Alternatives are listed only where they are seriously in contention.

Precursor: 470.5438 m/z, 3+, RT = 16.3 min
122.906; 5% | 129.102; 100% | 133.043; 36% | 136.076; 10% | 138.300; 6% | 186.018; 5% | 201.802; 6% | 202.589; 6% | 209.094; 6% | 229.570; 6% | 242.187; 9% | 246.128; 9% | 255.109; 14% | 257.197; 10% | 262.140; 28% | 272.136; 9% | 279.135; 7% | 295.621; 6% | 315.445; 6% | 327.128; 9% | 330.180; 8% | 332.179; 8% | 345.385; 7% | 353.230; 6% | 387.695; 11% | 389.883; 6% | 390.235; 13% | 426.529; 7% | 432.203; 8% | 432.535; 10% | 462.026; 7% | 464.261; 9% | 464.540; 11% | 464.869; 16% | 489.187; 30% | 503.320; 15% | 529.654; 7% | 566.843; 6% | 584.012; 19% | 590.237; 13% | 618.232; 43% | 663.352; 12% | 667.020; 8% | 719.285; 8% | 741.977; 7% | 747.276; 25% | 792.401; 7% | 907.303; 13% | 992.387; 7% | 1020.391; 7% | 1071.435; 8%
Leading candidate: DRC(cam)GEEC(cam)LKKD [0.99]
PTMs: carbamidomethylation on C3 and carbamidomethylation on C7 | Elemental formula: C54H92N18O22S2 | Calculated monoisotopic mass: 1408.6075 Da | Precursor error: +1.5 ppm | Matched intensity: 51% | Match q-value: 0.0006 | Protein match: DnaJ homolog shv (LOC113493285, A0A7E5VFE9) | Organism: Trichoplusia ni | Precursor neutral mass: 1408.610 Da | Specificity: one end was not made by the enzyme | Residues the ladder does not order: C3-G4, K10-D11
Matched peaks: y2+ +KD at 262.140 | y3+ +K at 390.235 | y4+ +L at 503.320 | y5+ +C(cam) at 663.352 | y5++ at 332.179 | y6+ +E at 792.401 | y10+++ at 432.203 | b2+ +DR at 272.136 | b4+ +C(cam)G at 489.187 | b5+ +E at 618.232 | b6+ +E at 747.276 | b7+ +C(cam) at 907.303 | b8+ +L at 1020.391 | y6-H2O++ at 387.695 | b2-NH3+ at 255.109 | a5+ at 590.237 | a6+ at 719.285 | prec-H2O+++ at 464.540 | prec-NH3+++ at 464.869 | imm C(cam) at 133.043 | y10+++ isotope at 432.535

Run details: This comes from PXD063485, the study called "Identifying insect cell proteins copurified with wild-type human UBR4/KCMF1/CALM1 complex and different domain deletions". Organism(s): Trichoplusia ni. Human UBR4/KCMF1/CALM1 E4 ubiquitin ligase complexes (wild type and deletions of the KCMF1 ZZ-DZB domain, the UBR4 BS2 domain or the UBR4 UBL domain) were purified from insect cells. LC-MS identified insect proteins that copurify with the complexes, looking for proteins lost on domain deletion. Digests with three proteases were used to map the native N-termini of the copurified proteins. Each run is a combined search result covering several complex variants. Conditions of this sample: strain: High Five cells; material: purified recombinant human UBR4/KCMF1/CALM1 complex with copurified insect proteins; extract: HisTrap affinity and size-exclusion purification. Protease used: Asp-N. Fragment spectra were generated by HCD and measured on Orbitrap Exploris 480.